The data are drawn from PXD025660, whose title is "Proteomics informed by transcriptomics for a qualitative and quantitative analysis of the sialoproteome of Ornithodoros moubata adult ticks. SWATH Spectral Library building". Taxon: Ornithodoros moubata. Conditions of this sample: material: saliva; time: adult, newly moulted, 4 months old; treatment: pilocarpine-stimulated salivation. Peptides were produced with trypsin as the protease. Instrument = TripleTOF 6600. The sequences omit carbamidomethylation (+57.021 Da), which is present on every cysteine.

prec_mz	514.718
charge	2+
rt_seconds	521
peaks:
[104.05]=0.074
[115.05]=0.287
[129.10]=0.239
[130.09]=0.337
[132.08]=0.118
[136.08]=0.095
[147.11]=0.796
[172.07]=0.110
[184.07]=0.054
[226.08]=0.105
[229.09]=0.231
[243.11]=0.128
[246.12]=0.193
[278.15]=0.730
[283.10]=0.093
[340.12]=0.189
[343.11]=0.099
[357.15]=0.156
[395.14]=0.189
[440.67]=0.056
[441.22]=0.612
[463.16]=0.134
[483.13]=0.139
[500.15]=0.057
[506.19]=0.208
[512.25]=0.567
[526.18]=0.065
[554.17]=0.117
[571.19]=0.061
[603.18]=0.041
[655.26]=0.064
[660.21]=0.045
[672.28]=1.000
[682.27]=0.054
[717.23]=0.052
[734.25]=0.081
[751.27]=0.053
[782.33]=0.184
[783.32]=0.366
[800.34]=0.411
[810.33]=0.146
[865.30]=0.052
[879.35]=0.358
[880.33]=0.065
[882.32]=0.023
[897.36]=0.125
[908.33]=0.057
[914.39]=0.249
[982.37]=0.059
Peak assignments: y1 = 147.11 | y2 = 278.15 | y3 = 441.22 | y4 = 512.25 | y5 = 672.28 | y6 = 800.34 | y7 = 914.39 | b2 = 115.05 | b3 = 229.09 | b4 = 357.15 | b8 = 882.32 | y1-18 = 129.10 | y1-17 = 130.09 | y5-17 = 655.26 | y6-17 = 783.32 | y7-17 = 897.36 | b4-17 = 340.12 | b5-17 = 500.15 | b6-17 = 571.19 | b7-17 = 734.25 | b8-17 = 865.30 | int(GN) = 172.07 | int(NQ) = 243.11 | int(CAY) = 395.14 | int(CAYM) = 526.18 | M immonium = 104.05 | Y immonium = 136.08
Best hit: GGNQCAYMK - confident, 99%
Elemental formula: C41H65N13O14S2
Intensity explained: 75%
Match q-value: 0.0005
Source protein: TSGP4 (M9W8K9)
Organism: Ornithodoros moubata
Precursor neutral mass: 1027.421 Da
Order not shown by the fragments: none